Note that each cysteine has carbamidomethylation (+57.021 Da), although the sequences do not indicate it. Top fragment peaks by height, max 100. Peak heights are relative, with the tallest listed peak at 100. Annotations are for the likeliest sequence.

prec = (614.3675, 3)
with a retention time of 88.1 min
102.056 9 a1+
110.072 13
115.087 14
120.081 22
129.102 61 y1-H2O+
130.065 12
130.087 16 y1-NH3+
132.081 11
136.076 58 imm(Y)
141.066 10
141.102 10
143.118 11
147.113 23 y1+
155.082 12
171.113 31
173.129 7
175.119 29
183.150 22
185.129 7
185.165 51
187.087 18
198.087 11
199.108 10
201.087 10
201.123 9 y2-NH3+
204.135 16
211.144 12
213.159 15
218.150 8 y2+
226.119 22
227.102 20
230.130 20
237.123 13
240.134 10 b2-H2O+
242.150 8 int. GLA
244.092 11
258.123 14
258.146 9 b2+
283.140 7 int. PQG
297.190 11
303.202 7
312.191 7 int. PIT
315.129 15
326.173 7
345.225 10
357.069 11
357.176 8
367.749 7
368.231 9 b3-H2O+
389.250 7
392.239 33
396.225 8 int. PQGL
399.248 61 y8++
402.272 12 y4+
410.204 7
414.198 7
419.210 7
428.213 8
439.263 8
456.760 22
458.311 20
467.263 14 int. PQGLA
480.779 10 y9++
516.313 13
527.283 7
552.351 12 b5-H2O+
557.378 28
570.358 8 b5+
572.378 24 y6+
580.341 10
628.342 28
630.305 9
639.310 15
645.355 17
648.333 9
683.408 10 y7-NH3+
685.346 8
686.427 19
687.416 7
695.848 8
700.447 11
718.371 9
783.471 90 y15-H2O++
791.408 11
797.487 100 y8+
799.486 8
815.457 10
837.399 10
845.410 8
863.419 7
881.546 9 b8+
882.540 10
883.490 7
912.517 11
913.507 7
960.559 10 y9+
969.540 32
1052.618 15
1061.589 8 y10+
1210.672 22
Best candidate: EKKLAPITYPQGLALAK
Probability: 99%
Elemental formula: C86H145N21O23 | Calculated mass: 1840.0822 Da | Mass error: -0.8 ppm | Species: Homo sapiens | Residues whose order the peaks leave open: E1-K2, K3-A5, P6-I7, P10-Q11, G12-L13, A14-L15

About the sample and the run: Species: Homo sapiens. Experimental condition: material: peripheral blood mononuclear cells; treatment: inflammatory stimulation plus dexamethasone; extract: cytoplasmic proteins. Proteins were proteolysed with trypsin. The experiment used HCD for fragmentation.